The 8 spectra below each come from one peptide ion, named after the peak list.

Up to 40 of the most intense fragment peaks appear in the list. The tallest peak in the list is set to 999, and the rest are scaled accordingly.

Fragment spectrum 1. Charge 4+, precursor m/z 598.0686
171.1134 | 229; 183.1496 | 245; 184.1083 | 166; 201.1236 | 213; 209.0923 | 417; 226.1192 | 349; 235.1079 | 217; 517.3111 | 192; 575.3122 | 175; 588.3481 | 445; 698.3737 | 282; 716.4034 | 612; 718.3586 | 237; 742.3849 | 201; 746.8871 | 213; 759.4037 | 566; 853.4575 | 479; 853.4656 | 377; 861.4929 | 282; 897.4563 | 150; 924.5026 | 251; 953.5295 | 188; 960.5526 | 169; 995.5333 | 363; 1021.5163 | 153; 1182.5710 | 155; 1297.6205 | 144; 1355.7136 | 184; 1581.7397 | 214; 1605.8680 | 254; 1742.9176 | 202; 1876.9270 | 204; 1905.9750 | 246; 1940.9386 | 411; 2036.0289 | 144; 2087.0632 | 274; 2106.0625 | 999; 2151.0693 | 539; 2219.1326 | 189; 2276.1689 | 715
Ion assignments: 171.1134 [b2], 517.3111 [y5], 588.3481 [y6], 716.4034 [y7], 746.8871 [y14²⁺], 759.4037 [y21³⁺], 853.4656 [y8], 924.5026 [y9], 995.5333 [y10], 1355.7136 [y13], 1605.8680 [y15], 1742.9176 [y16], 1905.9750 [y17], 2087.0632 [b19], 2106.0625 [y19], 2219.1326 [y20], 2276.1689 [y21]
Interpretation: IGIAEYHLHNFVAAHQALTAGR 0.99
Mass error: +0.1 ppm; Intensity explained: 52%; Protein's organism: Danio rerio; Measured neutral mass: 2388.245 Da; Residues whose order the peaks leave open: A4-E5, N10-V12, L18-T19, A20-R22

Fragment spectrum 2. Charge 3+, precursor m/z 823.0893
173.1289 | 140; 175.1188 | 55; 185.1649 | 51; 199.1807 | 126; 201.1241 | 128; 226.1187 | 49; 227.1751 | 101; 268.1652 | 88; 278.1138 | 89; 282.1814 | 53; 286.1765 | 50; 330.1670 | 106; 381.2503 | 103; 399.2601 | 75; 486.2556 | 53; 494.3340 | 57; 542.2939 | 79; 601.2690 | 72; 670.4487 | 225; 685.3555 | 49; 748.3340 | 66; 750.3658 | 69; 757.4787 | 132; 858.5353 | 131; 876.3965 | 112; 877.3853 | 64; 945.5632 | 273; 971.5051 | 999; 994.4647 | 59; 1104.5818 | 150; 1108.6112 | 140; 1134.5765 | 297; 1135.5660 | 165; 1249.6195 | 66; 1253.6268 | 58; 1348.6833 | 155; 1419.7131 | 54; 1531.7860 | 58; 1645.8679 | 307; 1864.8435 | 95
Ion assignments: 173.1289 [a2], 201.1241 [b2], 330.1670 [b3], 670.4487 [y6], 685.3555 [b6], 757.4787 [y7], 858.5353 [y8], 945.5632 [y9], 1108.6112 [y10], 1348.6833 [y12-H2O]
Interpretation: SIEVQQVTSEEEYSTSPVLTLK 0.90
Mass error: +3.4 ppm; Intensity explained: 28%; Protein's organism: Danio rerio; Measured neutral mass: 2466.246 Da; Residues whose order the peaks leave open: S1-I2, V4-Q6, V7-E12, P17-K22

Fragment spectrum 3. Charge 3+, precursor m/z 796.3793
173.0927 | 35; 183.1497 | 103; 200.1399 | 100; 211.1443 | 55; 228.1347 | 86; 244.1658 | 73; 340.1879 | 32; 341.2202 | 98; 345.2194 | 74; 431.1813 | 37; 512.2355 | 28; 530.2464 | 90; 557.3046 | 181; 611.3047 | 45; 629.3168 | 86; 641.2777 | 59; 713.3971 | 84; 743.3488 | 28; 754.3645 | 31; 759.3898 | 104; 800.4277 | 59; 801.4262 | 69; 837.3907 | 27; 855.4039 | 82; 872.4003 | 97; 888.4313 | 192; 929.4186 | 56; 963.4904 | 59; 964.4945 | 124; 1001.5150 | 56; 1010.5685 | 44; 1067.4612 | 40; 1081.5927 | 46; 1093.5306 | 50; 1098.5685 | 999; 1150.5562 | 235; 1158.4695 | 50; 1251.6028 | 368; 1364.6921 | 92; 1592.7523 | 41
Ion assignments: 173.0927 [b2], 183.1497 [int(IP-CO)], 211.1443 [int(IP)], 244.1658 [y2], 340.1879 [int(PIE)], 431.1813 [b4], 512.2355 [b5-H2O], 530.2464 [b5], 611.3047 [b6-H2O], 629.3168 [b6], 641.2777 [int(PIEGED)], 759.3898 [y7], 872.4003 [b8], 888.4313 [y8], 929.4186 [b9], 1001.5150 [y9], 1098.5685 [y10], 1158.4695 [b11-H2O]
Interpretation: TAEEVVNEGC[+57.0215]SIPIEGEDITPK 0.99
Mass error: -2.1 ppm; Intensity explained: 52%; Protein's organism: Danio rerio; Measured neutral mass: 2386.116 Da; Residues whose order the peaks leave open: T1-A2, N7-E8, C10-I12, G16-T20, P21-K22

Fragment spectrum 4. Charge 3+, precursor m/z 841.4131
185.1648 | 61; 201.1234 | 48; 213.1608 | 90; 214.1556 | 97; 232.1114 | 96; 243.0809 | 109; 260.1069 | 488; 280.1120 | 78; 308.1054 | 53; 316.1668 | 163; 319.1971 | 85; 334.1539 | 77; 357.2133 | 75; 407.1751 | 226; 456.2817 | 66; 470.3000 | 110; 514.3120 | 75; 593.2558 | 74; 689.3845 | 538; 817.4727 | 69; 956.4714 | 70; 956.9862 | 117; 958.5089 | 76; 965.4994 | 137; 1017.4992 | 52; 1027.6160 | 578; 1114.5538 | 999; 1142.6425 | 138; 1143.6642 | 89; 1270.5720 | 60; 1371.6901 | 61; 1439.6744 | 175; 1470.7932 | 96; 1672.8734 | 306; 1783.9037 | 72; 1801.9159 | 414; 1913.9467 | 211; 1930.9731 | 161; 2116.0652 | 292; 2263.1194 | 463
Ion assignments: 201.1234 [y2-NH3], 232.1114 [a2], 260.1069 [b2], 280.1120 [int(C[+57.0215]F-CO)], 308.1054 [int(C[+57.0215]F)], 319.1971 [y3], 334.1539 [int(FW)], 407.1751 [b3], 514.3120 [y10²⁺], 593.2558 [b4], 689.3845 [y7], 817.4727 [y8], 956.9862 [y18-NH3²⁺], 965.4994 [y18²⁺], 1027.6160 [y10], 1142.6425 [y11], 1672.8734 [y16], 1783.9037 [y17-H2O], 1801.9159 [y17], 2116.0652 [y19], 2263.1194 [y20]
Interpretation: VC[+57.0215]FWQESDTNIDPLKPSSVTAK 0.99
Mass error: +0.6 ppm; Intensity explained: 61%; Protein's organism: Danio rerio; Measured neutral mass: 2521.217 Da; Residues whose order the peaks leave open: V1-C2, S7-I11, P13-L14, P16-V19, T20-K22

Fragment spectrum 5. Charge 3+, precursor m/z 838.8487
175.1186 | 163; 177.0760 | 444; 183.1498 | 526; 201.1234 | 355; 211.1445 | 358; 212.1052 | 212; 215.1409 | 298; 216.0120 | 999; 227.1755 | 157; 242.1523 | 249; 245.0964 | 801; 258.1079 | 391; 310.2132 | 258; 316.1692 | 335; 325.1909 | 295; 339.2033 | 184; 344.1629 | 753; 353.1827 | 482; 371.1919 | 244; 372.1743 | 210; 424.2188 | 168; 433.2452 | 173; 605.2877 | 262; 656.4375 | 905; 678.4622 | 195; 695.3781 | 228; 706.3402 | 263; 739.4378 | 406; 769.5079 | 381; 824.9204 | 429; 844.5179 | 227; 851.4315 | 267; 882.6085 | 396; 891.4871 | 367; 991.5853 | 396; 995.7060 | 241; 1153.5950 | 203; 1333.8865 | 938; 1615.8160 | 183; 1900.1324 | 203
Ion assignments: 215.1409 [y4-NH3²⁺], 258.1079 [b2], 310.2132 [int(VPL)], 339.2033 [int(PLQ)], 344.1629 [int(VPM[+15.9949])], 353.1827 [b3-H2O], 371.1919 [b3], 424.2188 [b4-H2O], 656.4375 [y6], 678.4622 [int(PLQILL)], 739.4378 [b7], 769.5079 [y7], 882.6085 [y8], 995.7060 [y9], 1333.8865 [y12]
Interpretation: EQLALLAVPM[+15.9949]VPLQILLPLVISK 0.90
Mass error: -1.1 ppm; Intensity explained: 43%; Protein's organism: Danio rerio; Measured neutral mass: 2513.524 Da; Residues whose order the peaks leave open: E1-Q2, A4-A7, V8-V11, P12-Q14, P18-K23

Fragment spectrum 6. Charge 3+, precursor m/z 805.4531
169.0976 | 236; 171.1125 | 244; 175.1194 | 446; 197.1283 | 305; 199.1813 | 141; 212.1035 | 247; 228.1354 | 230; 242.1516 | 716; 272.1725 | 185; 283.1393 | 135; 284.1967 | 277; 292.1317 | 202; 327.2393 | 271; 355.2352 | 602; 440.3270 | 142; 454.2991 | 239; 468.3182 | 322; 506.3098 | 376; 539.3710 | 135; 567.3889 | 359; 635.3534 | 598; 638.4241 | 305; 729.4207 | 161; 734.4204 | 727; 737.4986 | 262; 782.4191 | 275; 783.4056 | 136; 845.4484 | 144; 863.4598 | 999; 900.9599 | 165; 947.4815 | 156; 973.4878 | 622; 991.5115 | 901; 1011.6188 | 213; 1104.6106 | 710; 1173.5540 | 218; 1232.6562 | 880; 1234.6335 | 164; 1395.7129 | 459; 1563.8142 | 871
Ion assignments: 169.0976 [int(PA)], 171.1125 [int(GI)], 175.1194 [y1], 212.1035 [int(NP)], 242.1516 [b3], 283.1393 [int(NPA)], 284.1967 [int(GII)], 292.1317 [int(YQ)], 327.2393 [a4], 355.2352 [b4], 440.3270 [a5], 468.3182 [b5], 506.3098 [y4], 567.3889 [b6], 635.3534 [y5], 638.4241 [b7], 734.4204 [y6], 737.4986 [b8], 782.4191 [y13²⁺], 845.4484 [y7-H2O], 863.4598 [y7], 991.5115 [y8], 1104.6106 [y9], 1232.6562 [y10], 1395.7129 [y11], 1563.8142 [y13]
Interpretation: AGIILVAVNPAYQLQEVEFALR 0.99
Mass error: +0.2 ppm; Intensity explained: 79%; Protein's organism: Danio rerio; Measured neutral mass: 2413.337 Da; Residues whose order the peaks leave open: A1-I3, P10-A11, F19-L21

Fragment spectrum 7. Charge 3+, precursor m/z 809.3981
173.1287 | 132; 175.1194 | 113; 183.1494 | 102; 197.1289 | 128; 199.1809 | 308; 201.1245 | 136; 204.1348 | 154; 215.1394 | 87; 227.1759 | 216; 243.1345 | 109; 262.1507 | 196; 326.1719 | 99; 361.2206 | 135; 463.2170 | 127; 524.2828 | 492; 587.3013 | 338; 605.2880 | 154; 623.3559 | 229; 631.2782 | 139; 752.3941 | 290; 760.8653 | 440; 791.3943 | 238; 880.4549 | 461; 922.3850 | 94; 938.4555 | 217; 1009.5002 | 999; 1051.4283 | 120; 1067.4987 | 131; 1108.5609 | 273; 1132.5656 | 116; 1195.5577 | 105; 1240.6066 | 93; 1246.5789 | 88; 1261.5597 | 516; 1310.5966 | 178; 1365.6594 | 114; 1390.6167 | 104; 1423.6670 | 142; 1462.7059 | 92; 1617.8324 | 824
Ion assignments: 173.1287 [a2], 175.1194 [y1], 201.1245 [b2], 262.1507 [y2], 361.2206 [y3], 524.2828 [y4], 623.3559 [y5], 752.3941 [y6], 880.4549 [y7], 1009.5002 [y8], 1108.5609 [y9]
Interpretation: SLSGTLATSSGGGGGGAVEQEVYVSR 0.90
Mass error: +0.1 ppm; Intensity explained: 38%; Protein's organism: Danio rerio; Measured neutral mass: 2425.172 Da; Residues whose order the peaks leave open: S1-L2, S3-A17

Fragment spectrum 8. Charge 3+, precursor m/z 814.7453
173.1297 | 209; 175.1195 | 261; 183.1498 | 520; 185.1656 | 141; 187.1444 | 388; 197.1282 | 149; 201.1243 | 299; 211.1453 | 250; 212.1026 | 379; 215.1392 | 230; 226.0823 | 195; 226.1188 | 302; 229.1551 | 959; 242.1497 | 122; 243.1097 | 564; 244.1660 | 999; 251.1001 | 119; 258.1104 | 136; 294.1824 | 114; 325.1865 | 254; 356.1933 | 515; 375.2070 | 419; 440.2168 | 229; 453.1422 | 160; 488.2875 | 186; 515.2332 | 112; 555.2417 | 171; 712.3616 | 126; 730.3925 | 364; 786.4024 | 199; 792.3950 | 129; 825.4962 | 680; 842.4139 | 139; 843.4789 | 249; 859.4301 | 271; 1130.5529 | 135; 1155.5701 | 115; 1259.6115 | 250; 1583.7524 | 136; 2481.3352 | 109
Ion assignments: 212.1026 [int(PN)], 226.0823 [b2-NH3], 242.1497 [int(QL)], 243.1097 [b2], 244.1660 [y2], 325.1865 [int(PNI)], 356.1933 [b3], 375.2070 [y3], 440.2168 [int(PNID)], 488.2875 [y4], 555.2417 [int(PNIDD)], 712.3616 [b6], 730.3925 [y6], 792.3950 [y13²⁺], 842.4139 [b7-NH3], 843.4789 [y7], 859.4301 [b7], 1155.5701 [y19-H2O²⁺], 1259.6115 [y10]
Interpretation: NQLLDQFPNIDDWLNQIMPK 0.99
Mass error: +3.7 ppm; Intensity explained: 50%; Protein's organism: Danio rerio; Measured neutral mass: 2441.214 Da; Residues whose order the peaks leave open: N1-Q2, L4-Q6, P8-I10, D11-W13, N15-Q16, P19-K20

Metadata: Species of origin: Danio rerio. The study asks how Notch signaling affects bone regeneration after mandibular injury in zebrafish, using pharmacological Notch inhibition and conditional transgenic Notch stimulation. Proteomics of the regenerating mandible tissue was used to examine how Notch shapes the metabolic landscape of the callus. Digestion enzyme: trypsin. Acquisition was done on Q Exactive HF. Charge deconvolution was applied to those fragments whose charge was readable.